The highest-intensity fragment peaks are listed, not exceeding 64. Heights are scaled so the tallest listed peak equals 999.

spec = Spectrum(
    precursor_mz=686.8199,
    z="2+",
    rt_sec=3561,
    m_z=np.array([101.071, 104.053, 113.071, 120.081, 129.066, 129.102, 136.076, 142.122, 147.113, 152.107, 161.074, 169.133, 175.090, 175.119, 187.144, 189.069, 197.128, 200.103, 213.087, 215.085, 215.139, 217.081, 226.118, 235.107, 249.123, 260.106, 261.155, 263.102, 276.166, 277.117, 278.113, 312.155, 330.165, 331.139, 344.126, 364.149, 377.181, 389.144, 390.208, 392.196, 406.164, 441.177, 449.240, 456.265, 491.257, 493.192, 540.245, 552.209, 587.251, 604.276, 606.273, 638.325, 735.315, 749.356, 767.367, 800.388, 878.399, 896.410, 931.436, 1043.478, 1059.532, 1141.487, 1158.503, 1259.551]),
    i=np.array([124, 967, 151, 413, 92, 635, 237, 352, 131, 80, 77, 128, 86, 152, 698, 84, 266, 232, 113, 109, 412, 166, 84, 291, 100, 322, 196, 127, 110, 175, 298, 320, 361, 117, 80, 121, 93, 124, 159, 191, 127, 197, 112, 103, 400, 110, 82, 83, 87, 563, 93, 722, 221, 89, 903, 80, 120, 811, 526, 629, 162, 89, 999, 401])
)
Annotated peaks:
- 1158.503: y9
- 767.367: y6
- 896.410: y7
- 638.325: y5
- 187.144: a2
- 1043.478: y8
- 120.081: F immonium
- 215.139: b2
- 1259.551: y10
- 491.257: y4
- 330.165: b3
- 312.155: b3-H2O
- 235.107: DF-CO internal
- 197.128: b2-H2O
- 735.315: b6
- 277.117: FE internal
- 217.081: TD internal
- 390.208: y3
- 175.119: y1
- 263.102: DF internal
- 364.149: TDF internal
- 878.399: y7-H2O
- 276.166: y2
- 493.192: TDFE internal
- 249.123: FT internal
- 606.273: b5
- 749.356: y6-H2O
- 1141.487: y9-NH3
Call: ITDFEEFTNTR (prob. 99%)
PTMs: none
Calculated mass: 1371.6307 Da
Error: -3.9 ppm
Intensity explained: 57%
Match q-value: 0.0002
From protein: Uncharacterized protein (PBR_0480, D8DZY3)
Neutral mass: 1371.625 Da

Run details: Origin (species): Segatella baroniae B14. Conditions of this sample: strain: B14; material: cells; medium: M2-B. Protein cleavage by trypsin. MS2 spectra: HCD, acquired on Q Exactive HF.